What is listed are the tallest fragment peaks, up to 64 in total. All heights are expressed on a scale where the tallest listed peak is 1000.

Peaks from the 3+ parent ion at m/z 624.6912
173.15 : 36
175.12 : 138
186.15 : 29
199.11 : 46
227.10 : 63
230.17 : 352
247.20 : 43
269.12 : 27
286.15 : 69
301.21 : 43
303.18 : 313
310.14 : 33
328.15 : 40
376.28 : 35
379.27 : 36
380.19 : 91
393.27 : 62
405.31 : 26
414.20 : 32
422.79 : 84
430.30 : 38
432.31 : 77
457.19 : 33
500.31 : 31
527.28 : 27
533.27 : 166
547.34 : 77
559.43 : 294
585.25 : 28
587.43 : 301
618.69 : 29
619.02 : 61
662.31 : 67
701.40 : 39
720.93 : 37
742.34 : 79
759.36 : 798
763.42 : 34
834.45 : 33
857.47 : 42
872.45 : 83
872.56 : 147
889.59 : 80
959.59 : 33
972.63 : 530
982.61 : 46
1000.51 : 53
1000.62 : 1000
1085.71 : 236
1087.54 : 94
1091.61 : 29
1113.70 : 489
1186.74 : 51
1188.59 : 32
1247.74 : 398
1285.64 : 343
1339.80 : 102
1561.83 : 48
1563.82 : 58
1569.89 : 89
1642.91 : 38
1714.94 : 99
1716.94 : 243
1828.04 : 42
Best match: [+229.1629]-K[+229.1629]PTSQIPETEQR
Probability: 99%
Modifications: a TMT 6/10/11-plex tag on the N-terminus and a TMT 6/10/11-plex tag on K1
Calculated mass: 1871.0518 Da
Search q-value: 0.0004
Organism: Canis lupus
Measured neutral mass: 1871.052 Da
Fragment annotation: y1+ at 175.12 | int(PT) at 199.11 | int(PE) at 227.10 | whole tag at 230.17 | y2-NH3+ at 286.15 | y2+ at 303.18 | int(PET-H2O) at 310.14 | int(PET) at 328.15 | y6++ at 380.19 | b3++ at 393.27 | int(PTSQ) at 414.20 | int(PETE) at 457.19 | int(PTSQI) at 527.28 | y4+ at 533.27 | a1+ at 559.43 | int(PETEQ) at 585.25 | b1+ at 587.43 | prec-H2O+++ at 618.69 | prec-NH3+++ at 619.02 | y5+ at 662.31 | b9++ at 720.93 | y6-NH3+ at 742.34 | y6+ at 759.36 | y7+ at 872.45 | b4+ at 872.56 | a5+ at 972.63 | b5-H2O+ at 982.61 | y8+ at 1000.51 | b5+ at 1000.62 | a6+ at 1085.71 | y9+ at 1087.54 | b6+ at 1113.70 | y10+ at 1188.59 | y11+ at 1285.64 | b8+ at 1339.80 | b10+ at 1569.89

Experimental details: The biological source of the sample is Canis lupus familiaris. The sample: strain: MDCK-II. Protein digestion was performed with trypsin. The experiment used Orbitrap Fusion Lumos as its mass spectrometer.